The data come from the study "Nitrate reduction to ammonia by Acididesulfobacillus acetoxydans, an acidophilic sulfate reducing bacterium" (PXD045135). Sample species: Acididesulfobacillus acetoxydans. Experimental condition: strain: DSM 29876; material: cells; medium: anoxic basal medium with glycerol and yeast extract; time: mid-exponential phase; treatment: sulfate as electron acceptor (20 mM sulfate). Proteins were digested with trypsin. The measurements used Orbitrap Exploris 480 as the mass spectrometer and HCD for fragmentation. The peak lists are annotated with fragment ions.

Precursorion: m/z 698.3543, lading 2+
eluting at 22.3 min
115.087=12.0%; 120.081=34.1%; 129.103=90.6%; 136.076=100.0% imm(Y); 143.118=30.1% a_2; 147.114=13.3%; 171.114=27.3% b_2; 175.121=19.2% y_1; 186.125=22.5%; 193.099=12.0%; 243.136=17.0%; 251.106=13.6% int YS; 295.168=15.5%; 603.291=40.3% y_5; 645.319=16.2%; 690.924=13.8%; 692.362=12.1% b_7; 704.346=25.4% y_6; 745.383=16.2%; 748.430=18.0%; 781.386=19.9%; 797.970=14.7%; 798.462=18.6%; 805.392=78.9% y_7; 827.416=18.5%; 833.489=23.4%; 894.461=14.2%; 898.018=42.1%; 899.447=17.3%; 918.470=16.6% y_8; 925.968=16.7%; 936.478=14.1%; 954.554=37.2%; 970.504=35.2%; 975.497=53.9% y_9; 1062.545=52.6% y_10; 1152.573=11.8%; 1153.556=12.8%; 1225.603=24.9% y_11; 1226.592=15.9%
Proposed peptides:
1) AVYSGLTTPEMAR [0.99]
Molecular formula: C60H98N16O20S
Precursor error: +5.5 ppm
Matched intensity: 45%
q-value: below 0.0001
Protein match: dTDP-4-dehydrorhamnose reductase (DEACI_0990, A0A8S0XVH4)
Location: 195-207
Protein's organism: Acididesulfobacillus acetoxydans
Measured neutral mass: 1394.694 Da